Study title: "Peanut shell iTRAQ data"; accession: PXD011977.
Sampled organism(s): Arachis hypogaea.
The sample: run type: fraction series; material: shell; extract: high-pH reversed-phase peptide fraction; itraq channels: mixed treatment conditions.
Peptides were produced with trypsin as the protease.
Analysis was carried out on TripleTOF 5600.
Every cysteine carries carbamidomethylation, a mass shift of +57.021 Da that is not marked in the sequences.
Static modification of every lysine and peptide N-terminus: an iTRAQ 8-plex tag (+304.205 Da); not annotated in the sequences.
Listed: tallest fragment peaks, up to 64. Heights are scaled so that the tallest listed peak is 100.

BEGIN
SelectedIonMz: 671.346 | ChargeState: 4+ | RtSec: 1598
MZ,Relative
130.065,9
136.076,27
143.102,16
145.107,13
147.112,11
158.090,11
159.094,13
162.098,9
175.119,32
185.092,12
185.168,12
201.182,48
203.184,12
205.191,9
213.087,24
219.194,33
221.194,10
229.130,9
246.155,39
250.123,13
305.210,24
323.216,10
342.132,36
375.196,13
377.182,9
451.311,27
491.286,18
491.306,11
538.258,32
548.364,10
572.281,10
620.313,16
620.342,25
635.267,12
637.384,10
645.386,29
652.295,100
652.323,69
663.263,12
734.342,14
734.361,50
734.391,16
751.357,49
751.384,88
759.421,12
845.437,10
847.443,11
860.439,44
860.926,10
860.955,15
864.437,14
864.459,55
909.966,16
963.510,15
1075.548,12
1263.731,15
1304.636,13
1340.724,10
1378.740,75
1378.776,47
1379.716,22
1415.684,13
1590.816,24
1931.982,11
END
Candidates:
1) WENPKDPDEVLVNYEAR 99%
Modified residues: only the fixed ones
Formula: C106[13C]14H184N30[15N]2O37
Monoisotopic mass: 2681.3911 Da
Matched intensity: 57%
Backbone bonds with an ion: 14 of 16
Precursor neutral mass: 2681.355 Da
Explained peaks:
136.08: Y immonium
158.09: y1-NH3
159.09: W immonium
175.12: y1
185.09: DP-CO internal
213.09: DP internal
229.13: y2-NH3
246.16: y2
305.21: cleaved tag
375.20: y3
377.18: VNY internal
491.29: b1
538.26: y4
620.34: b2
635.27: y5-NH3
645.39: PKD internal
652.30: y5
734.34: y6-NH3
734.39: b3
751.38: y6
759.42: NPKD internal
847.44: y7-NH3
860.44: b9²⁺
864.46: y7
909.97: b10²⁺
963.51: y8
1075.55: y9-NH3
1263.73: b5
1304.64: y11
1378.74: b6
1590.82: b8
1931.98: y14-NH3